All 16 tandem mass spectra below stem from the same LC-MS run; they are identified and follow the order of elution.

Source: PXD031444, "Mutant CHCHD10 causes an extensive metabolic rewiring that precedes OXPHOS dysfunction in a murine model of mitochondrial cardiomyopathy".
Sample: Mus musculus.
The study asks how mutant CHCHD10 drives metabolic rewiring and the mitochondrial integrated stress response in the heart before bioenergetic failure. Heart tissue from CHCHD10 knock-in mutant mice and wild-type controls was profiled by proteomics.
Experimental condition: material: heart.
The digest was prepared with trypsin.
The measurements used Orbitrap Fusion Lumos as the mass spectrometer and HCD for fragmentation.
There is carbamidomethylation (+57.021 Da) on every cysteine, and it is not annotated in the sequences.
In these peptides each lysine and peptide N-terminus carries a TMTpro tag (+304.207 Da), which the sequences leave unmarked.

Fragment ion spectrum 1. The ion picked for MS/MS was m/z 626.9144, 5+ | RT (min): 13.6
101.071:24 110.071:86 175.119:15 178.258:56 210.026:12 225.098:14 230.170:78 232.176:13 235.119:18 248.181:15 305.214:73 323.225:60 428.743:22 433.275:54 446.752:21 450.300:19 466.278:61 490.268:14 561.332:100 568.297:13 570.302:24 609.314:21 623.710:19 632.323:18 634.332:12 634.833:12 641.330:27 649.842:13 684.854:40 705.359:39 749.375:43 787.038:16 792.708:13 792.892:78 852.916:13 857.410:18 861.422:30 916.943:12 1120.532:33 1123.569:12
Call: QQPPHSSSQQHSETQGPEFSRPPPR
Estimated probability: 0.99
Assigned peaks: y1 at 175.12 | y4 at 466.28 | y7 2+ at 428.74 | y10 2+ at 570.30 | y11 2+ at 634.33 | y12 2+ at 684.85 | y13 2+ at 749.38 | y14 2+ at 792.89 | y15 2+ at 861.42 | y21 3+ at 792.71 | y23 3+ at 857.41 | b1 at 433.28 | b2 at 561.33 | b5 2+ at 446.75 | b6 2+ at 490.27 | b9 2+ at 641.33 | b10 2+ at 705.36 | y15-NH3 2+ at 852.92 | y16-NH3 2+ at 916.94 | b8-H2O 2+ at 568.30 | b9-H2O 2+ at 632.32 | int. HS at 225.10 | int. PH at 235.12 | imm. Q at 101.07 | imm. H at 110.07 | intact tag at 305.21 | y11 2+ isotope at 634.83

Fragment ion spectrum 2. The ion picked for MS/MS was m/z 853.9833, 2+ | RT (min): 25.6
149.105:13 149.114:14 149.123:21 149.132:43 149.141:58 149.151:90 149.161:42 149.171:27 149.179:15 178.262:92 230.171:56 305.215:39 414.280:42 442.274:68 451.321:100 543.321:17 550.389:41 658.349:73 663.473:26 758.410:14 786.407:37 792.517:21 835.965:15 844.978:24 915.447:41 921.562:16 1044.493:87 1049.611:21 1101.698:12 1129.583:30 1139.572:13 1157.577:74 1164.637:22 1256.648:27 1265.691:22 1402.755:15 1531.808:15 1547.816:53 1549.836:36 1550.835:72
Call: HTDQEELVK
Estimated probability: 0.99
Assigned peaks: y1 at 451.32 | y2 at 550.39 | y3 at 663.47 | y4 at 792.52 | y5 at 921.56 | y6 at 1049.61 | y7 at 1164.64 | y8 at 1265.69 | b1 at 442.27 | b2 at 543.32 | b3 at 658.35 | b4 at 786.41 | b5 at 915.45 | b6 at 1044.49 | b7 at 1157.58 | b8 at 1256.65 | b7-H2O at 1139.57 | a1 at 414.28 | a4 at 758.41 | a7 at 1129.58 | parent-H2O 2+ at 844.98 | intact tag at 305.22

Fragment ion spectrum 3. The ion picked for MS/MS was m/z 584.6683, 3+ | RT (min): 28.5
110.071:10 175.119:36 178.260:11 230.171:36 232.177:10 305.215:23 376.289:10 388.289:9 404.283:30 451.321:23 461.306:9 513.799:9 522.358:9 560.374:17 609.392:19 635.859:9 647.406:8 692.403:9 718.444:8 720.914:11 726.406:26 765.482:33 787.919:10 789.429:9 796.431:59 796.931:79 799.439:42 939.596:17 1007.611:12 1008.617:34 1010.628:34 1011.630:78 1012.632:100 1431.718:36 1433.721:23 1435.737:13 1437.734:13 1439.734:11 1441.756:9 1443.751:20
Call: CEKPFLGHR
Estimated probability: 0.90
Assigned peaks: y1 at 175.12 | y6 at 726.41 | b3 2+ at 513.80 | b5 2+ at 635.86 | b6 2+ at 692.40 | b7 2+ at 720.91 | imm. H at 110.07 | intact tag at 305.22

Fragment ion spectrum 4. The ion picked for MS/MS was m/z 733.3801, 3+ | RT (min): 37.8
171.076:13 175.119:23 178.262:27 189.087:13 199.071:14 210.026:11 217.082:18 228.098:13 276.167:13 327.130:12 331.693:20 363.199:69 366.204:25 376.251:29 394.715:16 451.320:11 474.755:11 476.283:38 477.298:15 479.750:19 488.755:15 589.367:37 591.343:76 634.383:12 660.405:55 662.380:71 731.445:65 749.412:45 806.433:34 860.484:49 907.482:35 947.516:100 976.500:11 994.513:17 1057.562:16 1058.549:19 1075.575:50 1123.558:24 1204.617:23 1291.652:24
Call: ATNASGTSEQSEAALISTR
Estimated probability: 0.99
Assigned peaks: y1 at 175.12 | y2 at 276.17 | y3 at 363.20 | y4 at 476.28 | y5 at 589.37 | y6 at 660.41 | y7 at 731.45 | y8 at 860.48 | y9 at 947.52 | y10 at 1075.58 | y11 at 1204.62 | y12 at 1291.65 | b1 at 376.25 | b2 at 477.30 | b3 at 591.34 | b4 at 662.38 | b5 at 749.41 | b6 at 806.43 | b7 at 907.48 | b8 at 994.51 | b9 at 1123.56 | y10-H2O at 1057.56 | y10-NH3 at 1058.55 | b8-H2O at 976.50 | a4 at 634.38 | int. TS-H2O at 171.08 | int. TS at 189.09 | int. SE-H2O at 199.07 | int. SE at 217.08

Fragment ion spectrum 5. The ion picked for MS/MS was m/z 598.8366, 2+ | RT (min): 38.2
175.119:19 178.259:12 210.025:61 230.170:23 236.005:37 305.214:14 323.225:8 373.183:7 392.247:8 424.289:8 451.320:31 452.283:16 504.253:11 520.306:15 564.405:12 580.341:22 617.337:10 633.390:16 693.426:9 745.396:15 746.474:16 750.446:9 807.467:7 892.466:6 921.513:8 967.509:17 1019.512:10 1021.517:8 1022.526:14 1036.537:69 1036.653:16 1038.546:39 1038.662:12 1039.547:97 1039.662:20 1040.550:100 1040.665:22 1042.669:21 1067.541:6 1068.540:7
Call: FQLGGNTR
Estimated probability: 0.90
Assigned peaks: y1 at 175.12 | y5 at 504.25 | y6 at 617.34 | y7 at 745.40 | b1 at 452.28 | b2 at 580.34 | b3 at 693.43 | b4 at 750.45 | b5 at 807.47 | b6 at 921.51 | y3-NH3 at 373.18 | a1 at 424.29 | intact tag at 305.21

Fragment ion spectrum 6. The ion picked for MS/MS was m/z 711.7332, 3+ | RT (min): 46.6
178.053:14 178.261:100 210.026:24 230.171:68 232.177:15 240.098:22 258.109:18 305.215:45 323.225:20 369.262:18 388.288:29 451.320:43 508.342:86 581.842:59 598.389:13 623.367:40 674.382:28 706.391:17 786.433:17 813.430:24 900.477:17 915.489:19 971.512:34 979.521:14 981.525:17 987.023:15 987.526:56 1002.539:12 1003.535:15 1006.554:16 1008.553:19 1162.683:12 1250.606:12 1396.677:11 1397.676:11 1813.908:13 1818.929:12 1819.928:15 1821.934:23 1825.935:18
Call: KFYDANYDGK
Estimated probability: 0.99
Assigned peaks: y1 at 451.32 | y2 at 508.34 | y3 at 623.37 | y4 at 786.43 | y5 at 900.48 | y6 at 971.51 | y9 at 1396.68 | b1 2+ at 369.26 | b4 at 1162.68 | b4 2+ at 581.84 | b6 2+ at 674.38 | b8 2+ at 813.43 | intact tag at 305.22 | y9 isotope at 1397.68

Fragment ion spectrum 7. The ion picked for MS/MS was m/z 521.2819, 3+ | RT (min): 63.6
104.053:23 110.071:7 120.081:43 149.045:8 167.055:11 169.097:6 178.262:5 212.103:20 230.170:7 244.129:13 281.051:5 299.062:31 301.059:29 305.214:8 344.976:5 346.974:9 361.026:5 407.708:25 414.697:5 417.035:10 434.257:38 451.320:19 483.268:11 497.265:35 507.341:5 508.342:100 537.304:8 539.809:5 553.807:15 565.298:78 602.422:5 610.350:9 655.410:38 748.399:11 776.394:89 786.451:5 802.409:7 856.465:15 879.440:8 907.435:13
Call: EMPNMFGK
Estimated probability: 0.99
Assigned peaks: y1 at 451.32 | y2 at 508.34 | y3 at 655.41 | y4 at 786.45 | b1 at 434.26 | b2 at 565.30 | b4 at 776.39 | b5 at 907.44 | a2 at 537.30 | a4 at 748.40 | a5 at 879.44 | int. PN at 212.10 | imm. M at 104.05 | imm. F at 120.08 | intact tag at 305.21

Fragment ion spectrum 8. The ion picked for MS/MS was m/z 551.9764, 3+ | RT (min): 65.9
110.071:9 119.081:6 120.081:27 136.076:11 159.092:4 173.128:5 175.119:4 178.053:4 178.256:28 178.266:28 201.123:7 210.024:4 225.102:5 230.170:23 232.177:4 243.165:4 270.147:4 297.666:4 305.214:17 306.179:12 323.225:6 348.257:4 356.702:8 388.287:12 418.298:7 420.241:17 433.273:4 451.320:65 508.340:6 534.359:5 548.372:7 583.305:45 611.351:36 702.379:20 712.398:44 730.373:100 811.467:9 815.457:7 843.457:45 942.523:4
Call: DYFIVTCK
Estimated probability: 0.99
Assigned peaks: y1 at 451.32 | y2 at 611.35 | y2 2+ at 306.18 | y3 at 712.40 | y3 2+ at 356.70 | y4 at 811.47 | b1 at 420.24 | b2 at 583.31 | b3 at 730.37 | b4 at 843.46 | b5 at 942.52 | y2-NH3 2+ at 297.67 | a3 at 702.38 | a4 at 815.46 | int. VT-CO at 173.13 | int. VT at 201.12 | imm. F at 120.08 | imm. Y at 136.08 | intact tag at 305.21

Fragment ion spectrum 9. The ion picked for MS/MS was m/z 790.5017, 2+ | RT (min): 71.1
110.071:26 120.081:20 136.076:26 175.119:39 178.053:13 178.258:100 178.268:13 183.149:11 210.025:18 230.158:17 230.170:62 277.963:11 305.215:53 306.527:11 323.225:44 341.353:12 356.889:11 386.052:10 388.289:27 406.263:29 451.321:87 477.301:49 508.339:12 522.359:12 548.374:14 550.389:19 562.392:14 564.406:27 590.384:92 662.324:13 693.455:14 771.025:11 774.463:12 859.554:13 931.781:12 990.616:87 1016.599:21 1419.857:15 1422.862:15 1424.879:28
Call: TALPSLELK
Estimated probability: 0.99
Assigned peaks: y1 at 451.32 | y2 at 564.41 | y3 at 693.46 | y6 at 990.62 | b1 at 406.26 | b2 at 477.30 | b3 at 590.38 | b5 at 774.46 | b7 at 1016.60 | a3 at 562.39 | intact tag at 305.22

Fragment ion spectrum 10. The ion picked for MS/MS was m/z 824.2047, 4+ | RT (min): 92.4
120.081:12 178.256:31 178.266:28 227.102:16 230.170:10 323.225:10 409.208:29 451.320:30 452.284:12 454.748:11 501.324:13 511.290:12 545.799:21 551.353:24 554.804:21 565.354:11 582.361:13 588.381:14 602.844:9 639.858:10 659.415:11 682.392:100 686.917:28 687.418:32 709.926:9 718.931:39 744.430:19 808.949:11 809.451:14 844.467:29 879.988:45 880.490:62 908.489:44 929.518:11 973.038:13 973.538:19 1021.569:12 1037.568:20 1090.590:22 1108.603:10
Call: FVMPELSLGASVAAEDGSVQPRPLSK
Estimated probability: 0.99
Assigned peaks: y1 at 451.32 | y6 2+ at 501.32 | y7 2+ at 565.35 | y10 2+ at 686.92 | y11 2+ at 744.43 | y12 2+ at 808.95 | y13 2+ at 844.47 | y14 2+ at 879.99 | y15 2+ at 929.52 | y16 2+ at 973.04 | b1 at 452.28 | b2 at 551.35 | b3 at 682.39 | b5 at 908.49 | b6 at 1021.57 | b7 at 1108.60 | b7-H2O at 1090.59 | a5 at 880.49 | int. PE at 227.10 | imm. F at 120.08 | y10 2+ isotope at 687.42 | y12 2+ isotope at 809.45 | y16 2+ isotope at 973.54

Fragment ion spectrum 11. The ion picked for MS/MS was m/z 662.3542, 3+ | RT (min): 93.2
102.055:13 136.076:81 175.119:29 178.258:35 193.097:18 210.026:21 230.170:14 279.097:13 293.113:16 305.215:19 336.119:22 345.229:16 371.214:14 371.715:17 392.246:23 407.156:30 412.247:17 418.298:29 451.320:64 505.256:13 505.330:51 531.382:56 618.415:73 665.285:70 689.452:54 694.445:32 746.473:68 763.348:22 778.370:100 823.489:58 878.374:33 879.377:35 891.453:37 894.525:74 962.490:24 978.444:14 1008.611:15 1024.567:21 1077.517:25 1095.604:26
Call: SIIAGYNAILCCAVR
Estimated probability: 0.90
Assigned peaks: y1 at 175.12 | y4 at 505.26 | y5 at 665.29 | y6 at 778.37 | y7 at 891.45 | y8 at 962.49 | b1 at 392.25 | b2 at 505.33 | b3 at 618.42 | b4 at 689.45 | b5 at 746.47 | imm. Y at 136.08 | intact tag at 305.22

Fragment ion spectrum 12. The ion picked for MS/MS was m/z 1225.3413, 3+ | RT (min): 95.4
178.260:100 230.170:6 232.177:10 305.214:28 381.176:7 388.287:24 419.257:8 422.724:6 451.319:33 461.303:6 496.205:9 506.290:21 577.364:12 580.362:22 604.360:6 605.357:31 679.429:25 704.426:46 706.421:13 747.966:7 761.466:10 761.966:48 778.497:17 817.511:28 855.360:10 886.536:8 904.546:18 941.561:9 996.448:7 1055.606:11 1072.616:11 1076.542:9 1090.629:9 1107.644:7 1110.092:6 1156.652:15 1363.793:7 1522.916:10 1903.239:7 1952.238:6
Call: NSVVISWKPPADDGGSWITNYVVEK
Estimated probability: 0.99
Assigned peaks: y1 at 451.32 | y2 at 580.36 | y3 at 679.43 | y4 at 778.50 | y5 at 941.56 | y6 at 1055.61 | y7 at 1156.65 | y17 2+ at 1076.54 | b1 at 419.26 | b2 at 506.29 | b3 at 605.36 | b4 at 704.43 | b5 at 817.51 | b6 at 904.55 | b7 at 1090.63 | b8 at 1522.92 | b8 2+ at 761.97 | b16 2+ at 1110.09 | y4-NH3 at 761.47 | b6-H2O at 886.54 | b7-H2O at 1072.62 | a3 at 577.36 | int. PPAD at 381.18 | int. PPADD at 496.21 | int. SWK at 706.42 | intact tag at 305.21

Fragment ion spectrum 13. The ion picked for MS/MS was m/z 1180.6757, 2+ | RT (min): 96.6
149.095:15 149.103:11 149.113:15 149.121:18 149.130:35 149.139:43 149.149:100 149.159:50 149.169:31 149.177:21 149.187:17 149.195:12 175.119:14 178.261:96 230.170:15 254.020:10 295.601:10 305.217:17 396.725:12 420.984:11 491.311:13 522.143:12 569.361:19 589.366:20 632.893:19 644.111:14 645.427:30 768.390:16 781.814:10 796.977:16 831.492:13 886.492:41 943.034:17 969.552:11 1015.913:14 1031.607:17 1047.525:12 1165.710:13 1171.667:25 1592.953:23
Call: GFGSDKESILELITSR
Estimated probability: 0.90
Assigned peaks: y1 at 175.12 | y5 at 589.37 | y7 at 831.49 | y9 at 1031.61 | y11 at 1592.95 | y11 2+ at 796.98 | b5 at 768.39 | b11 2+ at 886.49 | b12 2+ at 943.03 | parent-H2O 2+ at 1171.67 | intact tag at 305.22

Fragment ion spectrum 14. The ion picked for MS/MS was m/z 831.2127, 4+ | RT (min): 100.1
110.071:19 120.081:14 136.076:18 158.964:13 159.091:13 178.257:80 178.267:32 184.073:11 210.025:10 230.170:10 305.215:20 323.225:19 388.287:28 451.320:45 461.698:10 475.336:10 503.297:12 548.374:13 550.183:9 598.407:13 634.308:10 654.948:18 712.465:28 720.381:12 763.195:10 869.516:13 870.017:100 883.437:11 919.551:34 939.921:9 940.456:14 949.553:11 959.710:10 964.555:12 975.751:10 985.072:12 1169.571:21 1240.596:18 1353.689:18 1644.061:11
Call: IKVFVLDEADVMIATQGHQDQSIR
Estimated probability: 0.99
Assigned peaks: y4 at 503.30 | y7 at 883.44 | y8 at 940.46 | y10 at 1169.57 | y11 at 1240.60 | y12 at 1353.69 | b3 2+ at 475.34 | b5 2+ at 598.41 | b6 2+ at 654.95 | b7 2+ at 712.47 | b10 2+ at 870.02 | b11 2+ at 919.55 | b12 2+ at 985.07 | imm. H at 110.07 | imm. F at 120.08 | intact tag at 305.22

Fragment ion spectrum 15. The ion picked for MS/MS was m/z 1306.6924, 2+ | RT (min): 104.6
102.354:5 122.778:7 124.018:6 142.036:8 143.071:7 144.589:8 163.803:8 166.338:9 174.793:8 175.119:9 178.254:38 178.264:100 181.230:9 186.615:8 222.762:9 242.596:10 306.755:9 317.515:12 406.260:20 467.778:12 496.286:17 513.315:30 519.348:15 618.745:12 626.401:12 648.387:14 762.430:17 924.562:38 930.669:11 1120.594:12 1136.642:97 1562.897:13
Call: TLENELDELDPDNALLPAGLR
Estimated probability: 0.90
Assigned peaks: y1 at 175.12 | y5 at 513.32 | y6 at 626.40 | y9 at 924.56 | y11 at 1136.64 | b1 at 406.26 | b2 at 519.35 | b3 at 648.39 | b4 at 762.43 | y5-NH3 at 496.29

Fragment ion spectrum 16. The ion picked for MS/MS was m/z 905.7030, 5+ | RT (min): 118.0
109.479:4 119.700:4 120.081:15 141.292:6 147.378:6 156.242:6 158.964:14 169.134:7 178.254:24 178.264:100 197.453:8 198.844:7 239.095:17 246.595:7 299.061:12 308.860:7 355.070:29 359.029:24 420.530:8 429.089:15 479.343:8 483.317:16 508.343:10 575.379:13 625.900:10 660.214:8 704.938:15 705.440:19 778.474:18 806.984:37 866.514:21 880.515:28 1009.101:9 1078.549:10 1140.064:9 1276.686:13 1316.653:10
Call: KLDALTTGFGFPVGAATLADEVGVDVAQHVAEDLGK
Estimated probability: 0.90
Assigned peaks: y2 at 508.34 | b3 2+ at 483.32 | b5 2+ at 575.38 | b6 2+ at 625.90 | b8 2+ at 704.94 | b9 2+ at 778.47 | b10 2+ at 806.98 | b11 2+ at 880.52 | imm. F at 120.08 | b8 2+ isotope at 705.44